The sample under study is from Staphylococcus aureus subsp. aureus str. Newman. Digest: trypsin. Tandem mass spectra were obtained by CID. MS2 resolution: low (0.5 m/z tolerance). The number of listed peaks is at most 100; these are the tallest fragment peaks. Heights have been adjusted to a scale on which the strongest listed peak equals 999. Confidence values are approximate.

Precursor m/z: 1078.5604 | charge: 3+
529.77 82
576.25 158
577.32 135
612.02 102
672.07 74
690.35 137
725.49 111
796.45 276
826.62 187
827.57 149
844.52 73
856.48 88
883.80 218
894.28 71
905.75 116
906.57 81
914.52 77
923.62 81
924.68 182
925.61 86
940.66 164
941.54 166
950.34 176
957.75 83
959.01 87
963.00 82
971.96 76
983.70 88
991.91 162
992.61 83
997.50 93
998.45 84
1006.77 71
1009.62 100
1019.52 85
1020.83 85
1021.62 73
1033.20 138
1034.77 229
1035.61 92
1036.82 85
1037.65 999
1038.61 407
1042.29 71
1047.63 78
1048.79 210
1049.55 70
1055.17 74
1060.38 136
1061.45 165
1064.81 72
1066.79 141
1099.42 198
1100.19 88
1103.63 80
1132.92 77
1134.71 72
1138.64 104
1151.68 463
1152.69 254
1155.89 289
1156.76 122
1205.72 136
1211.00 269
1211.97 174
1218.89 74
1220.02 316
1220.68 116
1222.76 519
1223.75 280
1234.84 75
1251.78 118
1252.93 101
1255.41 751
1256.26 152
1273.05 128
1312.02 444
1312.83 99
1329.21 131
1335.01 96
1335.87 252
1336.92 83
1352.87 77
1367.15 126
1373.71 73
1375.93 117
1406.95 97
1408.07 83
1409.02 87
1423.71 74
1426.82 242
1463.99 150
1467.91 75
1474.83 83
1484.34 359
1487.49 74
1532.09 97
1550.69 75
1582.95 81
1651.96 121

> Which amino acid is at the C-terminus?
K (lysine).

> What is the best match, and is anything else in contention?
* MK[+8.0142]DTQLAQITLTDDSTGAIANPIHLSTAYK[+8.0142] (99%)

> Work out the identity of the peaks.
y11++ = 612.02; y6 = 690.35; b6 = 725.49; b7 = 796.45; y16++ or b15-H2O++ = 826.62; y7 = 827.57; b17++ = 914.52; y8-NH3 = 923.62; b8 = 924.68; b8 iso1 = 925.61; y8 = 940.66; b18++ = 950.34; b19++ = 1006.77; a9 = 1009.62; y9 or b9 = 1037.65; b20++ = 1042.29; y20++ = 1048.79; y21++ or b21++ = 1099.42; y10-NH3 = 1134.71; b10 = 1138.64; y10 = 1151.68; y10 iso1 = 1152.69; y22++ = 1155.89; y11-NH3 = 1205.72; y23++ = 1220.02; y11 = 1222.76; y11 iso1 = 1223.75; b11-NH3 = 1234.84; b11 = 1251.78; b11 iso1 = 1252.93; y24++ = 1255.41; b24++ = 1273.05; y25++ = 1312.02; b25++ = 1329.21; y12 = 1335.87; y12 iso1 = 1336.92; b12 = 1352.87; y26++ = 1375.93; y13 = 1406.95; y13 iso1 = 1408.07; y14 = 1463.99; b13 = 1467.91; b14 = 1582.95; y16 = 1651.96

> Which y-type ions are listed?
y6, y7, y8, y10, y11, y12, y13, y14, y16, y20, y22, y23, y24, y25 and y26.

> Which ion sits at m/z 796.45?
m/z 796.45, ion b7, the first 7 residues (MKDTQLA), charge 1+.